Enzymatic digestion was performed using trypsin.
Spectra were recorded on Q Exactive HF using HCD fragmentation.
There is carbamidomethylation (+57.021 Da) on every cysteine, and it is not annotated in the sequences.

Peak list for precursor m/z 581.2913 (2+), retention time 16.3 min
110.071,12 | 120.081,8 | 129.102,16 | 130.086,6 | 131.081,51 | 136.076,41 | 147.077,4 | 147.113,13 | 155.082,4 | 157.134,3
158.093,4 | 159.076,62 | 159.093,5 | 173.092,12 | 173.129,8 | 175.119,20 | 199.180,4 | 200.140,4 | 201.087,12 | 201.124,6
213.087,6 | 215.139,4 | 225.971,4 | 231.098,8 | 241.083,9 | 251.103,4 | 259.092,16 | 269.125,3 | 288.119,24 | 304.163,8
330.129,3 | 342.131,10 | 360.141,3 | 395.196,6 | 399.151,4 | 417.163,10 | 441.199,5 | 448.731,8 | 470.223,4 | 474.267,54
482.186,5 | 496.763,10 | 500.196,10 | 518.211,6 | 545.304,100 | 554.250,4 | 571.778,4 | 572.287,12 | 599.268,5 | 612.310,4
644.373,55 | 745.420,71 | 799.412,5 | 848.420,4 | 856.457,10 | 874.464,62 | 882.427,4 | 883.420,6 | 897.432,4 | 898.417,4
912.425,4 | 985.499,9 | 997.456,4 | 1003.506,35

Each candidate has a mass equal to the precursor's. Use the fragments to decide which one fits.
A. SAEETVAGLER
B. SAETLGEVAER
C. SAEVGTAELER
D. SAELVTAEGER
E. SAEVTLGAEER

Candidate A: SAEETVAGLER.

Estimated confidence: very strong
Ions assigned:
m/z 131.081: a2
m/z 158.093: y1-NH3
m/z 159.076: b2
m/z 173.092: AE-CO internal
m/z 173.129: TV-CO internal
m/z 175.119: y1
m/z 201.087: AE internal
m/z 201.124: TV internal
m/z 213.087: ET-H2O internal
m/z 231.098: ET internal
m/z 241.083: EE-H2O internal
m/z 259.092: EE internal
m/z 288.119: b3
m/z 304.163: y2
m/z 330.129: AEE internal
m/z 342.131: EET-H2O internal
m/z 360.141: EET internal
m/z 399.151: b4-H2O
m/z 417.163: b4
m/z 474.267: y4
m/z 500.196: b5-H2O
m/z 518.211: b5
m/z 545.304: y5
m/z 572.287: precursor-H2O^2+
m/z 599.268: b6-H2O
m/z 644.373: y6
m/z 745.420: y7
m/z 856.457: y8-H2O
m/z 874.464: y8
m/z 985.499: y9-H2O
m/z 1003.506: y9